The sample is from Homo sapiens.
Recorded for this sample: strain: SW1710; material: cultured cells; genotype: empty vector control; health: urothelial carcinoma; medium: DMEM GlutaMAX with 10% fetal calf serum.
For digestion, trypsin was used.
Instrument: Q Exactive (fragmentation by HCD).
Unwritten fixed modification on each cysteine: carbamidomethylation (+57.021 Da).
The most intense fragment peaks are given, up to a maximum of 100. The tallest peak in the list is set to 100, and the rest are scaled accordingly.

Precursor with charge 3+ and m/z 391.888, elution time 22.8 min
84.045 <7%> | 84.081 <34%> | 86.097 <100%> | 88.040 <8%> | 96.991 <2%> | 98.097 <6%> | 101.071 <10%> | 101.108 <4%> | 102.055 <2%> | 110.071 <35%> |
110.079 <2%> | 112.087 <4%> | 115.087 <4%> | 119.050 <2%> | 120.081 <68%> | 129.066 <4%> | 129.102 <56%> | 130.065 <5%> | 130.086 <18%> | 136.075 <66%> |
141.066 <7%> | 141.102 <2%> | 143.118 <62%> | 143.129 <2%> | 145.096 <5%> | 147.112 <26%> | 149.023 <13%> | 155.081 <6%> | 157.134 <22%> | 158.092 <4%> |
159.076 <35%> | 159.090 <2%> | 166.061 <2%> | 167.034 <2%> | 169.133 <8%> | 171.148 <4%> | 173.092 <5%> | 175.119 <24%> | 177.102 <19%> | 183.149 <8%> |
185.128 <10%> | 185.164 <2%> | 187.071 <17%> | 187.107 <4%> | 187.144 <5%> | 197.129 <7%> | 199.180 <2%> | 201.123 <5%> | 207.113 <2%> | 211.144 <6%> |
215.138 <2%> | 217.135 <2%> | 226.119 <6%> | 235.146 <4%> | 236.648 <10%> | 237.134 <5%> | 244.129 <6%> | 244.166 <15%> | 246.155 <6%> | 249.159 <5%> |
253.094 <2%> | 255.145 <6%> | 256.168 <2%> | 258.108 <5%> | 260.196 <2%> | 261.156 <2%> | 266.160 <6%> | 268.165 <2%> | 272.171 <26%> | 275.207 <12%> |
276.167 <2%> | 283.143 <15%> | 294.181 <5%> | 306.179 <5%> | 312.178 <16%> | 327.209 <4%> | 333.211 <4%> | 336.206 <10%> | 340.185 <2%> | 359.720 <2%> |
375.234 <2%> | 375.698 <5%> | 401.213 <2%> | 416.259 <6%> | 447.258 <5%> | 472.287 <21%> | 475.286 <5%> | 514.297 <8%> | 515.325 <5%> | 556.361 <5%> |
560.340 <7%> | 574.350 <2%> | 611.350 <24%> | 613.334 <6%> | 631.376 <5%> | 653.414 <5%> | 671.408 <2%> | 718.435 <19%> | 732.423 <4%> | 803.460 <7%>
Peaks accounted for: 147.11 y1, 275.21 y2, 447.26 y4, 560.34 y5, 631.38 y6, 732.42 y7, 803.46 y8, 187.07 b2, 258.11 b3, 129.10 y1-H2O, 130.09 y1-NH3, 187.11 y3-NH3^2+, 88.04 a1, 159.08 a2, 226.12 int. ATA-H2O, 244.13 int. ATA, 256.17 int. AAL, 84.08 immonium K-NH3, 86.10 immonium L/I, 101.11 immonium K
Leading candidate: DAALATALGDKK (confident, 99%)
Theoretical neutral mass: 1172.6401 Da; Explained intensity: 33%; Backbone bonds with an ion: 9 of 11; Protein match: Lamin-B1 (LMNB1, P20700); Residues: 146-157; Species: Homo sapiens; Precursor neutral mass: 1172.642 Da